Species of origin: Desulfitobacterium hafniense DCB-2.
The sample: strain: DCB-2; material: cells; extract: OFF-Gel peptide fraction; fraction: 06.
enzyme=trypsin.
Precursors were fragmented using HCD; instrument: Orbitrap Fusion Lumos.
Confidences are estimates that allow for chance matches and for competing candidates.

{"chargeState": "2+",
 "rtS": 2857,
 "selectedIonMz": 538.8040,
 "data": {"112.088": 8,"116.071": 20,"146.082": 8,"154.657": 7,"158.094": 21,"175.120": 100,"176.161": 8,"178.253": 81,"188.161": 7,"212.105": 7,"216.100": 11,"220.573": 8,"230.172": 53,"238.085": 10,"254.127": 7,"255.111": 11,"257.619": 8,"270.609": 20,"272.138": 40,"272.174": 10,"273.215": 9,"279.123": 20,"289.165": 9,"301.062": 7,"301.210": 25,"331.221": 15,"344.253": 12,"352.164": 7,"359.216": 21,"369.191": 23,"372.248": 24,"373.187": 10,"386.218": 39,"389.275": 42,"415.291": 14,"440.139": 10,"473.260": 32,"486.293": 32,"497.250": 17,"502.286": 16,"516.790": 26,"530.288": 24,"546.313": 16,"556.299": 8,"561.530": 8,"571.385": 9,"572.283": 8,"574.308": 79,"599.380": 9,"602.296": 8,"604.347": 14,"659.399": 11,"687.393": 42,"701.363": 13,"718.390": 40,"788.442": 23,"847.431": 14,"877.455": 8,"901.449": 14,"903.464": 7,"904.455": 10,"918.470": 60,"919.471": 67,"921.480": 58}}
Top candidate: (+229.16)-ENTLTNR [confident, 99%]
Modified residues: a TMT 6/10/11-plex tag on the N-terminus | Matched intensity: 41% | Bond coverage: 6 of 6 | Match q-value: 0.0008 | Species: Desulfitobacterium hafniense | Precursor neutral mass: 1075.593 Da
Annotated peaks:
112.09  Imm-R-NH3
158.09  y1-NH3+
175.12  y1+
230.17  cleaved tag
272.14  y2-NH3+
289.17  y2+
331.22  a1+
359.22  b1+
373.19  y3-NH3+
473.26  b2+
530.29  prec-NH3++
546.31  a3+
556.30  b3-H2O+
574.31  b3+
604.35  y5+
659.40  a4+
687.39  b4+
701.36  y6-NH3+
718.39  y6+
788.44  b5+